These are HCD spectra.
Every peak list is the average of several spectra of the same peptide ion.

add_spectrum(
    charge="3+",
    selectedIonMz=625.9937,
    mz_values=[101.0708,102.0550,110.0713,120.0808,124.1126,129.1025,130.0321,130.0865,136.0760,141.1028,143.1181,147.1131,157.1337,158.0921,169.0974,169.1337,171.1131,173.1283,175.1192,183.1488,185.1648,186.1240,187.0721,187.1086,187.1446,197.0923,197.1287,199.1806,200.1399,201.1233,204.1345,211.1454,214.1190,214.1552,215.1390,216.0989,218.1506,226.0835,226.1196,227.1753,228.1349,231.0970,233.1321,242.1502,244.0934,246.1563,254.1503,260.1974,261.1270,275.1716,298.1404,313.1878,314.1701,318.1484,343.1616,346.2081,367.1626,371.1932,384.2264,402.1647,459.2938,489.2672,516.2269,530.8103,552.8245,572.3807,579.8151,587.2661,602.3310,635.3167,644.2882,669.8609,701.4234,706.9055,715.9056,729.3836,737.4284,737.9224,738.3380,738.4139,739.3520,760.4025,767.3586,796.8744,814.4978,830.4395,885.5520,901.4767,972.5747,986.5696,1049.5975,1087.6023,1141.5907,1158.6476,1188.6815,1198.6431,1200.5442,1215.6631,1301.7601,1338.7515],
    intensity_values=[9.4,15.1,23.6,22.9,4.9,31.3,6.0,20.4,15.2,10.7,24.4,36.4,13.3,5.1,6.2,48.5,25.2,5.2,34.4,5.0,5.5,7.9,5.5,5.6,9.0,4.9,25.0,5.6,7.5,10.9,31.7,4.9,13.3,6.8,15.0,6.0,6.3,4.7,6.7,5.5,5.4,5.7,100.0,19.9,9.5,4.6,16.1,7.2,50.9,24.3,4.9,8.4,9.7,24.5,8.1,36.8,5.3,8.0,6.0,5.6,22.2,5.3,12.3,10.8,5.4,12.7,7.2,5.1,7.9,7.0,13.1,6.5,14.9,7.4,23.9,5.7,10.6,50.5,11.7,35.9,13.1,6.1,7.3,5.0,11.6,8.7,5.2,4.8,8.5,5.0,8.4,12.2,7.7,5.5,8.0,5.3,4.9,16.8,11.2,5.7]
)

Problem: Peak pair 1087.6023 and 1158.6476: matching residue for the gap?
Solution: A difference of 71.0453 is observed; it matches alanine (A), residue mass 71.0371.

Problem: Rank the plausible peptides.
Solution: M(ox)PRM(ox)LGADSALEIIAAGK
Probability correct: 95%

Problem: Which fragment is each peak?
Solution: y_4 346.2081 | y_1 147.1131 | y_2 204.1345 | y_1-H2O 129.1025 | int M(ox)LG 318.1484 | y_3 275.1716 | y_5 459.2938 | y_1-NH3 130.0865 | int LGA 242.1502 | y_13 1215.6631 | E immonium 102.0550 | y_7 701.4234 | b_5-NH3 644.2882 | y_6 572.3807 | y_11 1087.6023 | y_8 814.4978 | int ALE 314.1701 | int GAD 244.0934 | y_10 972.5747 | int IAAG 313.1878 | y_2-H2O 186.1240 | y_12-NH3 1141.5907 | y_12²⁺ 579.8151 | y_15-H2O²⁺ 729.3836 | y_2-NH3 187.1086 | y_12 1158.6476 | y_13-NH3 1198.6431 | y_9 885.5520

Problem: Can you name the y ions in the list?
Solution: y1, y2, y3, y4, y5, y6, y7, y8, y9, y10, y11, y12 and y13.

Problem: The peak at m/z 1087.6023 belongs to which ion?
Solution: m/z 1087.6023 is y_11: the last 11 residues (DSALEIIAAGK), charge 1+.

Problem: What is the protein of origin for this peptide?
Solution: Fatty acid oxidation complex subunit alpha (fadB, P21177), residues 154 to 171.